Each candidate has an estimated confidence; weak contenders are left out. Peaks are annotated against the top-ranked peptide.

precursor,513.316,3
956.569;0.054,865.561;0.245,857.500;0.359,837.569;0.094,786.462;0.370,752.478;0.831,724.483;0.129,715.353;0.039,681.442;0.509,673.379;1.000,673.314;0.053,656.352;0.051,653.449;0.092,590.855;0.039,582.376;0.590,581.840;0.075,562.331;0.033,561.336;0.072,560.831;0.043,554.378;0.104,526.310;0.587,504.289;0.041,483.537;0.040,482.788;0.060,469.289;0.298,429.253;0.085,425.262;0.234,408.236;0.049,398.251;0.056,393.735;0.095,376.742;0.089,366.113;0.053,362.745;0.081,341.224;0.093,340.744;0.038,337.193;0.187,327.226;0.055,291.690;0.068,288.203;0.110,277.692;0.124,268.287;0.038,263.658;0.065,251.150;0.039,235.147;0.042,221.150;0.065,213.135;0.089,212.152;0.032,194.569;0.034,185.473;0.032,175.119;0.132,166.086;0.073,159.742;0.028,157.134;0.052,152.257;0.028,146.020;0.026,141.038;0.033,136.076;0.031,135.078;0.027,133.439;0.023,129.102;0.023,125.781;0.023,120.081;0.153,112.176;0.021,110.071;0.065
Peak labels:
175.119  y1
288.203  y2
425.262  y3
213.135  y3²⁺
526.310  y4
263.658  y4²⁺
673.379  y5
337.193  y5²⁺
786.462  y6
393.735  y6²⁺
857.500  y7
429.253  y7²⁺
956.569  y8
398.251  b3
469.289  b4
235.147  b4²⁺
582.376  b5
291.690  b5²⁺
681.442  b6
341.224  b6²⁺
752.478  b7
376.742  b7²⁺
865.561  b8
408.236  y3-NH3
656.352  y5-NH3
562.331  y10-NH3²⁺
554.378  a5
653.449  a6
724.483  a7
837.569  a8
251.150  internal-HL
110.071  imm(H)
120.081  imm(F)
Interpretation: IRQALVAIFTHLR 99%
Chemical formula: C71H120N22O16 | Share of listed intensity explained: 83% | Bonds covered: 10 of 12 | Protein: Cytoplasmic dynein 1 heavy chain 1 (DYNC1H1, Q14204) | Position in protein: 353-365 | Taxon: Homo sapiens | Observed mass: 1536.926 Da | Residues whose order the peaks leave open: I1-Q3

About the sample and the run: The sample was obtained from Homo sapiens. Experimental condition: run type: fraction series; material: purified dynactin complex from brain; treatment: BS3 crosslinking; dose: 1.5 mM BS3; time: 2 hours crosslinking at 4 °C; extract: strong cation exchange crosslink enrichment; fraction: SCX fractions 22-23. Proteins were digested with trypsin. Which instrument? Orbitrap Fusion Lumos.